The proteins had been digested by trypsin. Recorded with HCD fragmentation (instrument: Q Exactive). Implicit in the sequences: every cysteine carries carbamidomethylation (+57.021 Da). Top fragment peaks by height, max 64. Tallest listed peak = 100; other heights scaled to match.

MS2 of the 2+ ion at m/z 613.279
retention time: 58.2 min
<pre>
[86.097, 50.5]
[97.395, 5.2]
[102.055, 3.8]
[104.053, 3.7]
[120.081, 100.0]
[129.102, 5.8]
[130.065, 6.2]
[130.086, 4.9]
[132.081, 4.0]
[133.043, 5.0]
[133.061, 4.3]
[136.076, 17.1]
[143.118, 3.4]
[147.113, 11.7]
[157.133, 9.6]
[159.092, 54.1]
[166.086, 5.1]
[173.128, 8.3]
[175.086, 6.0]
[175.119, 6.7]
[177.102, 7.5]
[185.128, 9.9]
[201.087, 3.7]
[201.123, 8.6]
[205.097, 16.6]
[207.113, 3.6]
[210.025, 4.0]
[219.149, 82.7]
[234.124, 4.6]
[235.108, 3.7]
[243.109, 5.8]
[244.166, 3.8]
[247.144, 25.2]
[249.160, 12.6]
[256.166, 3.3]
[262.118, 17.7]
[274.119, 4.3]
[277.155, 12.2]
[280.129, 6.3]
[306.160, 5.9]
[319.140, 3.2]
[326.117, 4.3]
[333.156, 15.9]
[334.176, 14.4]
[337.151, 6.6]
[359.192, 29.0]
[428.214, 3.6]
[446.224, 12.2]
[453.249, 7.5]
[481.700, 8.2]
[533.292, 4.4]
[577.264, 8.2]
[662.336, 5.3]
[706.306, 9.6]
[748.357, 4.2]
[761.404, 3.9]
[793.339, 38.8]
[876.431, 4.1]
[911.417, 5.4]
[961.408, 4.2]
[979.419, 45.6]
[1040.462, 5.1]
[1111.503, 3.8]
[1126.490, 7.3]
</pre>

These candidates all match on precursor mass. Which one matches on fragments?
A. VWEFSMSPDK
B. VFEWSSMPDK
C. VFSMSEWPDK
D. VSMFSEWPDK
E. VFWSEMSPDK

Answer: E (VFWSEMSPDK).

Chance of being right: 90%
Annotated peaks: {"102.055": "immonium E", "104.053": "immonium M", "120.081": "immonium F", "129.102": "y1-H2O", "130.086": "y1-NH3", "147.113": "y1", "159.092": "immonium W", "219.149": "a2", "247.144": "b2", "274.119": "internal WS", "280.129": "y5-H2O 2+", "359.192": "y3", "428.214": "y4-H2O", "446.224": "y4", "481.700": "y8-NH3 2+", "577.264": "y5", "706.306": "y6", "793.339": "y7", "961.408": "y8-H2O", "979.419": "y8", "1126.490": "y9"}